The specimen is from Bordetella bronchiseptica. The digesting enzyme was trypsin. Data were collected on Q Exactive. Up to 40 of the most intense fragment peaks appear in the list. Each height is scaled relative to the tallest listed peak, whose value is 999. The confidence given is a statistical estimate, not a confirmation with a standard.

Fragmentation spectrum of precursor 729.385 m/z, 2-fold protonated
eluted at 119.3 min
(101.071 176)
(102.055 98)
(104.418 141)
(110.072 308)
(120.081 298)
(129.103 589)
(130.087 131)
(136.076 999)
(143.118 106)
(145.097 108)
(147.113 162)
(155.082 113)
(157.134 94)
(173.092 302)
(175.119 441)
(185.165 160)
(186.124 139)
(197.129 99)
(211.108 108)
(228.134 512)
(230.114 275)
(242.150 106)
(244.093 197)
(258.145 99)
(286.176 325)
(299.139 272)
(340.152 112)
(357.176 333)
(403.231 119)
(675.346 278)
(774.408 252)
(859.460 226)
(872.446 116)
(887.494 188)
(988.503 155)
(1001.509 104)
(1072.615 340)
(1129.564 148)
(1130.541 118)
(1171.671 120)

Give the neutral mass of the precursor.
A neutral mass of 1456.755 Da follows from (m/z − 1.00728) × 2.

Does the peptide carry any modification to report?
No reportable modification.

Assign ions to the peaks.
mz,ion
101.071,imm Q
102.055,imm E
129.103,y1-H2O
130.087,y1-NH3
147.113,y1
211.108,b2-NH3
228.134,b2
230.114,TGA internal
242.150,ALG internal
258.145,y2-NH3
340.152,b3-NH3
357.176,b3
403.231,y4
675.346,y7
859.460,y9
988.503,y10

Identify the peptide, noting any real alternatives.
  LNELEALGNTGAQK (near certain)